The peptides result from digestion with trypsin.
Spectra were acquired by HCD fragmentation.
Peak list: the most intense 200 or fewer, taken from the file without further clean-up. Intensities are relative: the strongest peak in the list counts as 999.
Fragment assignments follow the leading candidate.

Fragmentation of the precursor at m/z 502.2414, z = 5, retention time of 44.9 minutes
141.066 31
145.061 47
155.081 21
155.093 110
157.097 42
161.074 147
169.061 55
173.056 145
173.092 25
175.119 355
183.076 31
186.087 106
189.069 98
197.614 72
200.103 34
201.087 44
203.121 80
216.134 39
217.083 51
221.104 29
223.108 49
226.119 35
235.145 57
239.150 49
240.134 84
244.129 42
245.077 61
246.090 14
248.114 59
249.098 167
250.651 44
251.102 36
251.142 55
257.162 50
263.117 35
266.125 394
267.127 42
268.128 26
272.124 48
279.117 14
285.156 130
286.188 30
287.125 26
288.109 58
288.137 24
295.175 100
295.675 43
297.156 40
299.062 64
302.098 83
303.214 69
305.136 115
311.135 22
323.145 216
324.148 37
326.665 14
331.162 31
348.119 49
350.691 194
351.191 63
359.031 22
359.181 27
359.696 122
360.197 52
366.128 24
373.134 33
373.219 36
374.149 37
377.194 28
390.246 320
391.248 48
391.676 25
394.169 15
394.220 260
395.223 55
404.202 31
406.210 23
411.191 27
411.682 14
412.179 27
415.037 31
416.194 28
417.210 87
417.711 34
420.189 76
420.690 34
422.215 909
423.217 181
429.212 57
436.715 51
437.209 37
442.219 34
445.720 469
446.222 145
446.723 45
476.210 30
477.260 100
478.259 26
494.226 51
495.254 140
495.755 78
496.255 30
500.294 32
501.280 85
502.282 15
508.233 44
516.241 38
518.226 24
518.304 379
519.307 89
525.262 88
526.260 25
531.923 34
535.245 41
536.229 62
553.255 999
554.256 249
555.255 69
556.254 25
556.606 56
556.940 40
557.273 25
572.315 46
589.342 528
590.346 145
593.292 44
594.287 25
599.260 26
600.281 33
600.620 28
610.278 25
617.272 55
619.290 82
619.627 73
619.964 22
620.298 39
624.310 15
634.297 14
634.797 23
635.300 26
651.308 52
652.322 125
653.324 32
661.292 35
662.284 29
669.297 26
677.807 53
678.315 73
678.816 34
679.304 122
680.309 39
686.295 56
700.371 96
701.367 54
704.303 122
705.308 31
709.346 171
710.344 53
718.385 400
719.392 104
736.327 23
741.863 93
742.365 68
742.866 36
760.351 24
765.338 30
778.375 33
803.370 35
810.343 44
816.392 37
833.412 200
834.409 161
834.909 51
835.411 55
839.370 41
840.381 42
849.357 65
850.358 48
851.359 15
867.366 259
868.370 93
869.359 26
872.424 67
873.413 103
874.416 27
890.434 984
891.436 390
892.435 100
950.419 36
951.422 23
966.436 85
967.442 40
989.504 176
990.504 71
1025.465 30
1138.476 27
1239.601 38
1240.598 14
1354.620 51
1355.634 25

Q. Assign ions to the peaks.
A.
  175.119 y1 +R
  303.214 y2 +K
  390.246 y3 +S
  518.304 y4 +Q
  589.342 y5 +A
  295.175 y5++
  718.385 y6 +E
  359.696 y6++
  240.134 y6+++
  833.412 y7 +D
  417.210 y7++
  890.434 y8 +G
  445.720 y8++
  989.504 y9 +V
  495.254 y9++
  1239.601 y11 +SY
  1354.620 y12 +D
  741.863 y13++ +K
  556.606 y15+++ +GQ
  600.281 y16+++ +M
  619.290 y17+++ +G
  266.125 b2 +HQ
  323.145 b3 +G
  422.215 b4 +V
  553.255 b5 +M
  652.322 b6 +V
  326.665 b6++
  709.346 b7 +G
  840.381 b8 +M
  1025.465 b10 +GQ
  634.797 b12++ +KD
  678.315 b13++ +S
  286.188 y2-NH3
  373.219 y3-NH3
  500.294 y4-H2O
  250.651 y4-H2O++
  251.142 y4-NH3++
  572.315 y5-NH3
  700.371 y6-H2O
  350.691 y6-H2O++
  816.392 y7-NH3
  872.424 y8-H2O
  873.413 y8-NH3
  436.715 y8-H2O++
  437.209 y8-NH3++
  248.114 b2-H2O
  249.098 b2-NH3
  305.136 b3-H2O
  404.202 b4-H2O
  535.245 b5-H2O
  536.229 b5-NH3
  635.300 b6-NH3
  412.179 b8-NH3++
  394.220 a4
  525.262 a5
  145.061 GD-CO internal
  157.097 GV internal
  161.074 GM-CO internal
  173.056 GD internal
  173.092 EA-CO internal
  183.076 EA-H2O internal
  186.087 QG internal
  189.069 GM internal
  200.103 AQ internal
  201.087 EA internal
  216.134 SK internal
  217.083 DE-CO internal
  223.108 SY-CO internal
  244.129 KD internal
  245.077 DE internal
  246.090 GMG internal
  251.102 SY internal
  257.162 QK internal
  272.124 VGD internal
  285.156 QGV internal
  288.137 GVM internal
  302.098 GDE internal
  331.162 KDS internal
  348.119 DSY-H2O internal
  366.128 DSY internal
  373.134 GDEA internal
  374.149 GMGQ internal
  416.194 QGVM internal
  429.212 GQKD internal
  494.226 KDSY internal
  267.127 b2 isotope
  295.675 y5++ isotope
  324.148 b3 isotope
  351.191 y6-H2O++ isotope
  360.197 y6++ isotope
  391.248 y3 isotope
  395.223 a4 isotope
  417.711 y7++ isotope
  423.217 b4 isotope
  446.222 y8++ isotope
  446.723 y8++ 2nd isotope
  495.755 y9++ isotope
  496.255 y9++ 2nd isotope
  519.307 y4 isotope
  554.256 b5 isotope
  555.255 b5 2nd isotope
  556.254 b5 3rd isotope
  556.940 y15+++ isotope
  557.273 y15+++ 2nd isotope
  590.346 y5 isotope
  600.620 y16+++ isotope
  619.627 y17+++ isotope
  619.964 y17+++ 2nd isotope
  620.298 y17+++ 3rd isotope
  653.324 b6 isotope
  678.816 b13++ isotope
  710.344 b7 isotope
  719.392 y6 isotope
  742.365 y13++ isotope
  742.866 y13++ 2nd isotope
  834.409 y7 isotope
  835.411 y7 2nd isotope
  874.416 y8-NH3 isotope
  891.436 y8 isotope
  892.435 y8 2nd isotope
  990.504 y9 isotope
  1240.598 y11 isotope
  1355.634 y12 isotope

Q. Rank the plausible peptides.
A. HQGVMVGMGQKDSYVGDEAQSKR - 99%

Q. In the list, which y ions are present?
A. y1, y2, y3, y4, y5, y6, y7, y8, y9, y11, y12, y13, y15, y16 and y17.